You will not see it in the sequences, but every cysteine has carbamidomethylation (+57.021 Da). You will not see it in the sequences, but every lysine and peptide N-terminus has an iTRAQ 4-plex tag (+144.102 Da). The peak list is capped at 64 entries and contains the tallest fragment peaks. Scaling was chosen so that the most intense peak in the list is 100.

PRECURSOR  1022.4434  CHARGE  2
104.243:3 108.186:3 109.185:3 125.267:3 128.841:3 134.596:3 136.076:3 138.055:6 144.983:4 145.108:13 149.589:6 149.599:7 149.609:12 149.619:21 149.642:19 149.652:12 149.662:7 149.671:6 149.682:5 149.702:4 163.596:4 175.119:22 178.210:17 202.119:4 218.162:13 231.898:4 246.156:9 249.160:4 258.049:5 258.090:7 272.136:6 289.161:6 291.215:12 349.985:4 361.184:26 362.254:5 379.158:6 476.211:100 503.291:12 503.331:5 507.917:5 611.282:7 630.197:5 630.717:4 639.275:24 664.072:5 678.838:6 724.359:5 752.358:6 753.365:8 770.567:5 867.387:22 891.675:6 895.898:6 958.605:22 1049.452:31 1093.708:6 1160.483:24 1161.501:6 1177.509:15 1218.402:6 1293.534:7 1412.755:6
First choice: TDDYLDQPCCETINR - confident
Mods: only the fixed ones | Elemental formula: C80[13C]3H130N23[15N]O32S2 | Mass error: -3.6 ppm | Intensity explained: 54% | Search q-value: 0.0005 | Protein: Rab GDP dissociation inhibitor beta (Gdi2, Q61598) | Location: 194-208
What each peak is:
136.076,immonium Y
145.108,intact tag
175.119,y1
218.162,a1
246.156,b1
258.090,int. PC
272.136,y2-17
289.161,y2
361.184,b2
476.211,b3
503.291,y4
611.282,a4
639.275,b4
724.359,a5
752.358,b5
867.387,b6
1049.452,y8
1160.483,y9-17
1177.509,y9

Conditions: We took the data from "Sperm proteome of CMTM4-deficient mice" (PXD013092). Biological source: Mus musculus. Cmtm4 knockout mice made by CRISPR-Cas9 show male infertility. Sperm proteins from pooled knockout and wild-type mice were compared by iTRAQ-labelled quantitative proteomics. The sample: material: sperm; itraq mix: Cmtm4 knockout and wild type. The enzyme used for digestion was trypsin. Instrument used: Q Exactive.